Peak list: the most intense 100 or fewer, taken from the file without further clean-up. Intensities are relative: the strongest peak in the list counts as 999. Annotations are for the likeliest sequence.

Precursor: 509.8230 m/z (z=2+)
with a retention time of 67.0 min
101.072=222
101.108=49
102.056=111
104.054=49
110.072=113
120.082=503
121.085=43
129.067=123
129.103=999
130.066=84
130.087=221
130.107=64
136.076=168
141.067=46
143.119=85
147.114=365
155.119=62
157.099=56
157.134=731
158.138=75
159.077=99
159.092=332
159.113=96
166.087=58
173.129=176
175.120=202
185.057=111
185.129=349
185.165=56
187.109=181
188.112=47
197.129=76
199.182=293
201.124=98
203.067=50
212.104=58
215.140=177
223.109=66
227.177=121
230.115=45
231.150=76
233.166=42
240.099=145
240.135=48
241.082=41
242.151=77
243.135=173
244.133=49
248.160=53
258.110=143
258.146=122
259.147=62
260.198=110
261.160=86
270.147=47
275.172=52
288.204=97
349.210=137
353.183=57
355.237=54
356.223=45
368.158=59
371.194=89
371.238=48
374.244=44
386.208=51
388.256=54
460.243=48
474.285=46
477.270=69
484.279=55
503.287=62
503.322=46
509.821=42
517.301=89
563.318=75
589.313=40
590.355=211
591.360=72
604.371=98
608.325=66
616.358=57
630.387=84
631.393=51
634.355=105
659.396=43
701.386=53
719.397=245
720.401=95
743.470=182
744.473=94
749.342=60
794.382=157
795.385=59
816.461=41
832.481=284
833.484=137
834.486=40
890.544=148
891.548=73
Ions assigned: y1 = 147.114; y2 = 260.198; y3 = 388.256; y4 = 517.301; y5 = 630.387; y6 = 743.470; y7 = 890.544; y1-H2O = 129.103; y1-NH3 = 130.087; a1 = 101.108; prec^2 = 509.821; Q immonium = 101.072; E immonium = 102.056; F immonium = 120.082; F immonium iso1 = 121.085; y1-H2O iso1 = 130.107; y5 iso1 = 631.393; y6 iso1 = 744.473; y7 iso1 = 891.548
Shortlist:
* KFLIEQLK (very strong)
PTMs: none; Formula: C49H83N11O12; Error: +9.0 ppm; Backbone bonds with an ion: 7 of 7; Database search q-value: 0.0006; Source protein: Large ribosomal subunit protein mL67 (MHR1, Q5A2A2); Residues: 13-20; Precursor neutral mass: 1017.631 Da; Stretches of unproven order: none
Apparently also in the isolation window: ALLELQTTK (2+), giving b2 = 185.129; y2 = 248.160; y3 = 349.210; y4 = 477.270; y5 = 590.355; y6 = 719.397; y7 = 832.481

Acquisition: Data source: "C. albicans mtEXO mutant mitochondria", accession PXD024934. Source organism: Candida albicans. Digest: trypsin. Tandem mass spectra were obtained on LTQ Orbitrap Elite by means of HCD fragmentation.